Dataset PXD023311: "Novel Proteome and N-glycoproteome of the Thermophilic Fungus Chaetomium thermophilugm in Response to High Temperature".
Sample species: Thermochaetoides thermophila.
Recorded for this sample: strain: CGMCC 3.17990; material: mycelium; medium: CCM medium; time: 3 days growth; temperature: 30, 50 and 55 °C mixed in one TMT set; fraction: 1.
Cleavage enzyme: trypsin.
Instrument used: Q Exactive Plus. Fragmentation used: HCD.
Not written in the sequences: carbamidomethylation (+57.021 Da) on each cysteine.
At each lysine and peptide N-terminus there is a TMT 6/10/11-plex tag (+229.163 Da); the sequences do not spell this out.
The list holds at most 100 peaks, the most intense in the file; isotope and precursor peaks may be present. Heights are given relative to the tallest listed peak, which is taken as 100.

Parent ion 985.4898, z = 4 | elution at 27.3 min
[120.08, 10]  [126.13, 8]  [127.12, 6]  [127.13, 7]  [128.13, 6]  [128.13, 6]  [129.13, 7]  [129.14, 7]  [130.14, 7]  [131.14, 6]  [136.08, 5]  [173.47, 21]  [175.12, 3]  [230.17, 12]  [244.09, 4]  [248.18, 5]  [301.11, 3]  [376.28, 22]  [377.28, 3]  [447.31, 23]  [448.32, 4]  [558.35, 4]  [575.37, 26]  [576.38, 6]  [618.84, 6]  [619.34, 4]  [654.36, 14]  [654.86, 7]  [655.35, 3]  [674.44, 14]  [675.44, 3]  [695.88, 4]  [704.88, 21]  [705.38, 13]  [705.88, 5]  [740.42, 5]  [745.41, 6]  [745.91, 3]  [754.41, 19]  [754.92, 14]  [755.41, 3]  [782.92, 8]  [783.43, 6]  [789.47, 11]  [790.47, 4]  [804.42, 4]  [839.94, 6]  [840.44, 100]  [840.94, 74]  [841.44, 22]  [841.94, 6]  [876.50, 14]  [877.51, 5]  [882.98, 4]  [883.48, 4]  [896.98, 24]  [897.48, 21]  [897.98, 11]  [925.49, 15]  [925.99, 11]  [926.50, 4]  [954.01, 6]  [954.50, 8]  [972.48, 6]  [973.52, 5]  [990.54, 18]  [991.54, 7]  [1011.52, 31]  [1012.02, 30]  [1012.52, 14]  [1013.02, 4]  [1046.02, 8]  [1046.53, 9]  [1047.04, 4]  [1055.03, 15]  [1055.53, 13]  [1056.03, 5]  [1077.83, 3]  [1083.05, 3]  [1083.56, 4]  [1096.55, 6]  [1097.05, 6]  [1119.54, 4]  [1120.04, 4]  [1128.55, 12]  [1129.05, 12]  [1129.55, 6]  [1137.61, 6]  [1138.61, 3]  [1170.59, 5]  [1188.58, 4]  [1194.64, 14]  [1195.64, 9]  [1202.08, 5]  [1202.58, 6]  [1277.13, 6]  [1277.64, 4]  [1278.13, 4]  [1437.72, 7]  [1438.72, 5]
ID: GGPQRPGQTGAATVGDIGGDSM(ox)FVDQGFNSDVQAK (confident, 99%)
Modifications: oxidation on M22 | Calculated monoisotopic mass: 3937.9270 Da | Error: +0.8 ppm | Intensity explained: 89% | Backbone bonds with an ion: 23 of 34 | Protein: Uncharacterized protein (CTHT_0033440, G0S5S4) | Residues: 170-204 | Organism: Chaetomium thermophilum | Neutral mass: 3937.930 Da | Residues whose order the peaks leave open: G1-A11, D25-Q26
Peak annotations: 376.28 y1+, 447.31 y2+, 575.37 y3+, 674.44 y4+, 789.47 y5+, 876.50 y6+, 990.54 y7+, 1137.61 y8+, 1194.64 y9+, 1437.72 y11+, 618.84 b11++, 654.36 b12++, 704.88 b13++, 754.41 b14++, 782.92 b15++, 840.44 b16++, 896.98 b17++, 925.49 b18++, 954.01 b19++, 1011.52 b20++, 1055.03 b21++, 1128.55 b22++, 1202.08 b23++, 558.35 y3-NH3+, 973.52 y7-NH3+, 695.88 b13-H2O++, 745.41 b14-H2O++, 1046.02 b21-H2O++, 1119.54 b22-H2O++, 244.09 int DQ, 301.11 int DQG, 120.08 imm F, 230.17 tag ion, 126.13 tag reporter, 127.12 tag reporter, 127.13 tag reporter, 128.13 tag reporter, 128.13 tag reporter, 129.13 tag reporter, 129.14 tag reporter, 130.14 tag reporter, 131.14 tag reporter, 377.28 y1+ M+1, 448.32 y2+ M+1, 576.38 y3+ M+1, 619.34 b11++ M+1, 654.86 b12++ M+1, 655.35 b12++ M+2, 675.44 y4+ M+1, 705.38 b13++ M+1, 705.88 b13++ M+2, 745.91 b14-H2O++ M+1, 754.92 b14++ M+1, 755.41 b14++ M+2, 783.43 b15++ M+1, 790.47 y5+ M+1, 840.94 b16++ M+1, 841.44 b16++ M+2, 841.94 b16++ M+3, 877.51 y6+ M+1, 897.48 b17++ M+1, 897.98 b17++ M+2, 925.99 b18++ M+1, 926.50 b18++ M+2, 954.50 b19++ M+1, 991.54 y7+ M+1, 1012.02 b20++ M+1, 1012.52 b20++ M+2, 1013.02 b20++ M+3, 1046.53 b21-H2O++ M+1, 1047.04 b21-H2O++ M+2, 1055.53 b21++ M+1, 1056.03 b21++ M+2, 1120.04 b22-H2O++ M+1, 1129.05 b22++ M+1, 1129.55 b22++ M+2, 1138.61 y8+ M+1, 1195.64 y9+ M+1, 1202.58 b23++ M+1, 1438.72 y11+ M+1